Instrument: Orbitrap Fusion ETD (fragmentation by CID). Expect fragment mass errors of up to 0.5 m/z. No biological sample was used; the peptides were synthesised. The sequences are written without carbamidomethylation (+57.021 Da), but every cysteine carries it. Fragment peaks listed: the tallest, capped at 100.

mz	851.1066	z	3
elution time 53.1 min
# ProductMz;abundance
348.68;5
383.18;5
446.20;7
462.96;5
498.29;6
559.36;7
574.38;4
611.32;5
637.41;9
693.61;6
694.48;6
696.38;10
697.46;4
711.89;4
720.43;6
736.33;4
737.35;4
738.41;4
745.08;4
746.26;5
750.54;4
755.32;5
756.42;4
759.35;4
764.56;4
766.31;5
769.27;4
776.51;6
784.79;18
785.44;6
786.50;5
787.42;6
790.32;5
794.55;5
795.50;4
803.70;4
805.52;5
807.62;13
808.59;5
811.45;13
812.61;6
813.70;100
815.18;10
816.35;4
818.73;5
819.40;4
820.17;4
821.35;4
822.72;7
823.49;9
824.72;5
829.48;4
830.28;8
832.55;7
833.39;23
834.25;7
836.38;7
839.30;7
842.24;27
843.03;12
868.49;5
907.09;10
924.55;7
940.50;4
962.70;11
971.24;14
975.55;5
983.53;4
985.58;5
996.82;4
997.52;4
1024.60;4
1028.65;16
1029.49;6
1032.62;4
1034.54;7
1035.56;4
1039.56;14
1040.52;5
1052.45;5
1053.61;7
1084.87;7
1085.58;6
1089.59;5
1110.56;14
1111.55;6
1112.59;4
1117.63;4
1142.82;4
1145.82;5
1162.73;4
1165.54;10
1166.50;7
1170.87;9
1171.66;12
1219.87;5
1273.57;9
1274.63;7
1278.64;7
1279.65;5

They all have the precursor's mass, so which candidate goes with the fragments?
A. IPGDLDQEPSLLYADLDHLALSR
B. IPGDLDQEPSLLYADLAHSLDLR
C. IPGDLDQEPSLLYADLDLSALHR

A

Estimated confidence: 99%
What each peak is: b4 (383.18) | y4 (446.20) | y5 (559.36) | b6 (611.32) | y11(2+) (637.41) | y6 (696.38) | y6 iso1 (697.46) | y7 (811.45) | y7 iso1 (812.61) | y22(3+) (813.70) | y15-H2O(2+) (833.39) | y15(2+) (842.24) | y16(2+) (907.09) | y8 (924.55) | y17(2+) (971.24) | y18(2+) (1028.65) | y9 (1039.56) | y9 iso1 (1040.52) | b10 (1052.45) | y10 (1110.56) | y10 iso1 (1111.55) | b11 (1165.54) | b11 iso1 (1166.50) | y21(2+) (1170.87) | y11 (1273.57) | y11 iso1 (1274.63) | b12 (1278.64) | b12 iso1 (1279.65)